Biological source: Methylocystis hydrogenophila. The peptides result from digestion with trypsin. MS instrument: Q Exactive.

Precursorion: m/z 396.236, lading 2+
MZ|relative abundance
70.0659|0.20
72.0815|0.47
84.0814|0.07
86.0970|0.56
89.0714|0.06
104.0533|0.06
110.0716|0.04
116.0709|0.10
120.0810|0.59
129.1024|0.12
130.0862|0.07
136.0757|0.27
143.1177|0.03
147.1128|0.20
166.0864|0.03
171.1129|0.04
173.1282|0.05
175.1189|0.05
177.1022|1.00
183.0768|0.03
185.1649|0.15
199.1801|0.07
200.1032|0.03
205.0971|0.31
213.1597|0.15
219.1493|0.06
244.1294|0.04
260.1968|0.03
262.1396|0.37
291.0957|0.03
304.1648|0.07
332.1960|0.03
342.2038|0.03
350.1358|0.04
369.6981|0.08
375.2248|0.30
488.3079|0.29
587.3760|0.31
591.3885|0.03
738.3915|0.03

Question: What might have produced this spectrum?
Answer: GFVIIDK, probability 95%

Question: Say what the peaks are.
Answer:
V immonium 72.0815
K-NH3 immonium 84.0814
L/I immonium 86.0970
F immonium 120.0810
y1-H2O 129.1024
y1-NH3 130.0862
y1 147.1128
a2 177.1022
internal VI-CO 185.1649
b2 205.0971
internal VI 213.1597
y2-H2O 244.1294
y2 262.1396
b3 304.1648
internal IID 342.2038
y3 375.2248
y4 488.3079
y5 587.3760

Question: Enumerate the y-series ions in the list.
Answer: y1, y2, y3, y4 and y5.

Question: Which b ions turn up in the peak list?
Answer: b2 and b3.

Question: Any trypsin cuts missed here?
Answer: Zero missed sites.

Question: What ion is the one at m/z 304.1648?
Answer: The peak at m/z 304.1648 comes from b3, that is, the first 3 residues (GFV), charge 1+.